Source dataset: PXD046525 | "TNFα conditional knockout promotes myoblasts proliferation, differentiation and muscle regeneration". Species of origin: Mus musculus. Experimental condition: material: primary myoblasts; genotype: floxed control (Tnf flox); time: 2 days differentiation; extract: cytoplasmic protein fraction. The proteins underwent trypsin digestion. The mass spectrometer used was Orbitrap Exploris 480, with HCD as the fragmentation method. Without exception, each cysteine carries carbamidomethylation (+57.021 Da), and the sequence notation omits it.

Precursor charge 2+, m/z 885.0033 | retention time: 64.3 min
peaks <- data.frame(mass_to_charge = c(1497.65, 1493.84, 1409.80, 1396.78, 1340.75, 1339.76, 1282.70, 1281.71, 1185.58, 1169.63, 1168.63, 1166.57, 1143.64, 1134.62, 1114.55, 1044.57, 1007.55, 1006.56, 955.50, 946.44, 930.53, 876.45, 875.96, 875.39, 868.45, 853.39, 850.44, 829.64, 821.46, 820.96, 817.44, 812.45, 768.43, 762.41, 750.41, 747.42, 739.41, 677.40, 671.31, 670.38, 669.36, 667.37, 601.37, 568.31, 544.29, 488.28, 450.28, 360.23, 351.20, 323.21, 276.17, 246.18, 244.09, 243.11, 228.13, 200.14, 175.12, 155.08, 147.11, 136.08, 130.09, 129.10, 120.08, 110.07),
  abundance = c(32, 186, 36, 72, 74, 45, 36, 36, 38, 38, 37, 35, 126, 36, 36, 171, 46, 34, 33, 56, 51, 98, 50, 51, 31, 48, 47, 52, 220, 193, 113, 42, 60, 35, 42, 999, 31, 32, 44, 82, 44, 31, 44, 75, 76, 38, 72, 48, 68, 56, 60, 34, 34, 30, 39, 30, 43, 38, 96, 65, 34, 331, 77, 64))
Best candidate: KFPGPVVNLSEIQNVK (confident, 99%)
Mods: none; Error: +2.1 ppm; Cleavages seen: 13 of 15; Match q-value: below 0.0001; Neutral mass: 1767.992 Da
Annotated peaks:
747.42: y14 2+
129.10: y1-H2O
821.46: b8-H2O
820.96: y15 2+
1493.84: y14
1044.57: y9
1143.64: y10
817.44: y7
147.11: y1
670.38: y12 2+
120.08: Imm-F
450.28: int. PGPVV
1396.78: y13
351.20: int. PGPV
276.17: b2
930.53: y8
360.23: y3
1339.76: y12
601.37: y5
812.45: y15-NH3 2+
228.13: int. NL
488.28: y4
155.08: int. PG
1169.63: b11 13C
1168.63: b11
1281.71: b12
1409.80: b13
762.41: b14 2+
130.09: y1-NH3
246.18: y2
200.14: int. NL-CO
243.11: int. QN